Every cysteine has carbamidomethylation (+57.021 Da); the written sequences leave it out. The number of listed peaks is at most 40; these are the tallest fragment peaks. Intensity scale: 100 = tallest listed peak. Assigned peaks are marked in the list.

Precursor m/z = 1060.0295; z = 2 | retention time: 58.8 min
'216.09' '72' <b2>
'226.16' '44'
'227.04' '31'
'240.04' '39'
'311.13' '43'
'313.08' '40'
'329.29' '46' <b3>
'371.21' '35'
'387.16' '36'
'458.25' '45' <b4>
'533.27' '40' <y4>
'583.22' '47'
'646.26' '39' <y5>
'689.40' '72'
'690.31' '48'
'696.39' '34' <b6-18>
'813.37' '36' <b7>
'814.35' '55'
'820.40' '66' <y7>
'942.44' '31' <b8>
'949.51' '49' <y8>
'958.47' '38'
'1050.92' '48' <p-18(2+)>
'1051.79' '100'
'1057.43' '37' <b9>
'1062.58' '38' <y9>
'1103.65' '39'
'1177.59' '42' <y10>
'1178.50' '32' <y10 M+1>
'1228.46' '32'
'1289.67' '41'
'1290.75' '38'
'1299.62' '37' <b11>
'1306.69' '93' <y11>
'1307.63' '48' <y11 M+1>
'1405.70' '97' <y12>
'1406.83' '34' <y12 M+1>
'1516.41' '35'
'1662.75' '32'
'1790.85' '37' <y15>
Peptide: SKLEQQVEDLESSLEQEK
Probability: 99%
PTMs: none | Elemental formula: C88H147N23O37 | Error: +5.5 ppm | Explained intensity: 54% | Cleavages seen: 11 of 17 | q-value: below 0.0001 | Organism: Homo sapiens | Measured neutral mass: 2118.044 Da | Order not fixed by the main ion series: S1-K2, E15-K18

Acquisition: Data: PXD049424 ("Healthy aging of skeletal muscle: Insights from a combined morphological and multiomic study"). Species sampled: Homo sapiens. The sample: material: skeletal muscle biopsy; clinical group: healthy (no neuromuscular disorder); extract: whole tissue protein lysate, tryptic digest. Peptides were generated by digestion with trypsin. Mass spectrometer: Orbitrap Fusion Lumos. Fragmentation method: HCD. Fragment tolerance: 0.5 m/z.